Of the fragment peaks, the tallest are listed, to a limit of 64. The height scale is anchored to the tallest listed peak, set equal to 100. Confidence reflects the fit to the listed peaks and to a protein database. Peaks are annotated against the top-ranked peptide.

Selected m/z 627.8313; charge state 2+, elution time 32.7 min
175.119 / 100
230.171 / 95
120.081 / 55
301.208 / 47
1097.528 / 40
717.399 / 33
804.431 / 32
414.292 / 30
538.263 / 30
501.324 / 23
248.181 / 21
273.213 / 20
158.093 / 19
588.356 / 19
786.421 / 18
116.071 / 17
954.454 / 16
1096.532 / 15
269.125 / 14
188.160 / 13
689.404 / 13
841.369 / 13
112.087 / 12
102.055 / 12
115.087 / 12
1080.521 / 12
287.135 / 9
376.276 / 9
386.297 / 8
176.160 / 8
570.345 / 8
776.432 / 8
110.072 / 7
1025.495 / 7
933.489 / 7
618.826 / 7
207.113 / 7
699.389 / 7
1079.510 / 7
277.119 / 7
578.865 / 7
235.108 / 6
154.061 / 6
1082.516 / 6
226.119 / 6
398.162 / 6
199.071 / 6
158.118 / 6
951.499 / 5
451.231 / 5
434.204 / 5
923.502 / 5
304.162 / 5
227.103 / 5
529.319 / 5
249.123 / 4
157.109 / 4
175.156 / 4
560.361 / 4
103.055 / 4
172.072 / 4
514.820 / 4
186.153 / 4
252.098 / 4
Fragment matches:
175.12: y1 +R
304.16: y2 +E
451.23: y3 +F
538.26: y4 +S
841.37: y7 +SSE
954.45: y8 +L
301.21: b1 +(+229.16)-A
414.29: b2 +L
501.32: b3 +S
588.36: b4 +S
717.40: b5 +E
804.43: b6 +S
951.50: b7 +F
157.11: y1-H2O
158.09: y1-NH3
287.14: y2-NH3
434.20: y3-NH3
570.35: b4-H2O
699.39: b5-H2O
786.42: b6-H2O
933.49: b7-H2O
273.21: a1
386.30: a2
560.36: a4
689.40: a5
776.43: a6
923.50: a7
618.83: p-H2O++
207.11: internal SF-CO
235.11: internal SF
249.12: internal FE-CO
277.12: internal FE
102.06: imm E
112.09: imm R-NH3
120.08: imm F
230.17: whole tag
Peptide matches:
* (+229.16)-ALSSESFER (99%)
Modified residues: a TMT 6/10/11-plex tag on the N-terminus; Monoisotopic mass: 1253.6455 Da; Cleavages seen: 8 of 8; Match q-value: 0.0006; Protein: [Pyruvate dehydrogenase (acetyl-transferring)] kinase isozyme 3, mitochondrial (Pdk3, Q922H2); Measured neutral mass: 1253.648 Da; Residues the ladder does not order: none

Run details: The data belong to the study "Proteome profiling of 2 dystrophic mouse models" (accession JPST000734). The sample was taken from Mus musculus. Proteins were cut into peptides with trypsin. Note that the data were acquired on Q Exactive with HCD fragmentation.